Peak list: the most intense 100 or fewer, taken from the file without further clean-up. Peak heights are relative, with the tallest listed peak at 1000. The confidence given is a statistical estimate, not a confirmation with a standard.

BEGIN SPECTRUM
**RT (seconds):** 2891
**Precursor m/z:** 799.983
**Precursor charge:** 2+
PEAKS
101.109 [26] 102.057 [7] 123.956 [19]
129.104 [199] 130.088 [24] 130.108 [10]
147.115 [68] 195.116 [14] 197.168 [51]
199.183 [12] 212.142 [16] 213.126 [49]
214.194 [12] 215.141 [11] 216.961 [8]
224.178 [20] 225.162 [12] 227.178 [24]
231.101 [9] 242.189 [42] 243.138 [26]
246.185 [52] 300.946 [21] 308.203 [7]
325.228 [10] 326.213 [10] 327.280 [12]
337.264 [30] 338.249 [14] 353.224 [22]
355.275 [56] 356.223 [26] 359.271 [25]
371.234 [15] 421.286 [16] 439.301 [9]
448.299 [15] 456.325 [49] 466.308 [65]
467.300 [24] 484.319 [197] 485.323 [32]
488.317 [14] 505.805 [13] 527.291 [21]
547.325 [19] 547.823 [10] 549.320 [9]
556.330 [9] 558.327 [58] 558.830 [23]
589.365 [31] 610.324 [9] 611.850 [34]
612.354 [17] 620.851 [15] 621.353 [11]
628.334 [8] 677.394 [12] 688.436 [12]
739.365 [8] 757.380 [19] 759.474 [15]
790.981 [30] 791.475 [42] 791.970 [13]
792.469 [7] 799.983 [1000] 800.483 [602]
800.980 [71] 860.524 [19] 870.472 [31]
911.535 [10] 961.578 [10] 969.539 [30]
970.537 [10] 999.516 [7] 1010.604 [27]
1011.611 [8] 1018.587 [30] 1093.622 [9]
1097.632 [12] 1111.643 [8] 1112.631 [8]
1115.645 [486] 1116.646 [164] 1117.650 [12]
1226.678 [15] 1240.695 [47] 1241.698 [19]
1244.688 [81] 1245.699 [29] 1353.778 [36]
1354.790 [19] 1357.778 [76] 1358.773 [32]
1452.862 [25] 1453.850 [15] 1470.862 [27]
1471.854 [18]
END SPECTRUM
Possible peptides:
1. KLLEPGTTAVTELVK, 99%
Modifications: none
Formula: C72H127N17O23
Theoretical neutral mass: 1597.9291 Da
Explained intensity: 91%
Cleavages seen: 14 of 14
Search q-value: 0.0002
Protein match: Fructose-1,6-bisphosphate aldolase, class II (fba, A0A2R7ZQQ4)
Position in protein: 263-277
Species: Carnobacterium divergens
Peak identities:
mz,ion
101.109,a1
102.057,immonium E
129.104,y1-H2O
130.088,y1-NH3
130.108,y1-H2O isotope
147.115,y1
199.183,internal-LL-CO
214.194,a2
215.141,internal-LE-CO
224.178,b2-H2O
225.162,b2-NH3
227.178,internal-LL
231.101,internal-TE
242.189,b2
243.138,internal-LE
246.185,y2
327.280,a3
337.264,b3-H2O
338.249,b3-NH3
355.275,b3
356.223,internal-LLE
359.271,y3
371.234,y7-H2O++
456.325,a4
466.308,b4-H2O
484.319,b4
485.323,b4 isotope
488.317,y4
505.805,b10++
527.291,internal-PGTTAV
547.325,b11-H2O++
547.823,b11-H2O++ isotope
549.320,y11-H2O++
556.330,b11++
558.327,y11++
558.830,y11++ isotope
589.365,y5
611.850,b12-H2O++
612.354,b12-H2O++ isotope
620.851,b12++
621.353,b12++ isotope
677.394,b13++
688.436,y6
759.474,y7
790.981,prec-H2O++
791.475,prec-NH3++
791.970,prec-NH3++ isotope
792.469,prec-NH3++ 2nd isotope
799.983,prec++
800.483,prec++ isotope
800.980,prec++ 2nd isotope
860.524,y8
911.535,b9
961.578,y9
1010.604,b10
1011.611,b10 isotope
1018.587,y10
1097.632,y11-H2O
1111.643,b11
1115.645,y11
1116.646,y11 isotope
1117.650,y11 2nd isotope
1226.678,y12-H2O
1240.695,b12
1241.698,b12 isotope
1244.688,y12
1245.699,y12 isotope
1353.778,b13
1354.790,b13 isotope
1357.778,y13
1358.773,y13 isotope
1452.862,b14
1470.862,y14
1471.854,y14 isotope

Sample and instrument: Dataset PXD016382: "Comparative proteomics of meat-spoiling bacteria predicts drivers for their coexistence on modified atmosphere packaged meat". The protease used was trypsin. Instrument: Q Exactive HF-X (fragmentation by HCD).